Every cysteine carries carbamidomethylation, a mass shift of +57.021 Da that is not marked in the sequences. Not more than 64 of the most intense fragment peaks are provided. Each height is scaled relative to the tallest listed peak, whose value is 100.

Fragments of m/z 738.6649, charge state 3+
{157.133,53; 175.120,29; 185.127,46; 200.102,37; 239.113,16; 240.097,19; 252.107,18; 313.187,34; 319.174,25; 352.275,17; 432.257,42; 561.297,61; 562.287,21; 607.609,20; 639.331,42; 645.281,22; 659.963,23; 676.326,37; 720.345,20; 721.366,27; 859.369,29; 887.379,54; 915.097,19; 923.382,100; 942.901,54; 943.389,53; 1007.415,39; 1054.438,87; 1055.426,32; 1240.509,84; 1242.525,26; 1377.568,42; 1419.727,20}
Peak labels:
175.12 y1 +R
319.17 y3 +GS
432.26 y4 +I
561.30 y5 +E
676.33 y6 +D
923.38 y8 +SC
1054.44 y9 +M
1240.51 y10 +W
1377.57 y11 +H
887.38 y15²⁺
185.13 b2 +IA
313.19 b3 +Q
942.90 y16-NH3²⁺
157.13 a2
200.10 AQ internal
252.11 NH internal
Assignment: IAQQGPQNHWMSCDEIGSR
Confidence in the match: very strong
Runners-up: none close
Modifications: only the fixed ones
Elemental formula: C91H140N30O31S2
Cleavages seen: 12 of 18
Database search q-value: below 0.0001
Residues whose order the peaks leave open: I1-A2, G5-N8, S12-C13, G17-S18

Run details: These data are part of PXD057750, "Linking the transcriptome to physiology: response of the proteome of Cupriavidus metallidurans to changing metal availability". Organism: Cupriavidus metallidurans CH34. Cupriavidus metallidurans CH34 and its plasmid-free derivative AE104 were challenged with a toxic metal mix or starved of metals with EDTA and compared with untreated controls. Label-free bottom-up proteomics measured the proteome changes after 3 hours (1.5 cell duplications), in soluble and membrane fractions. The sample: medium: Tris-buffered mineral salt medium with sodium gluconate. The proteins underwent trypsin digestion. Mass spectrometer: Orbitrap Exploris 480. Fragmentation method: HCD.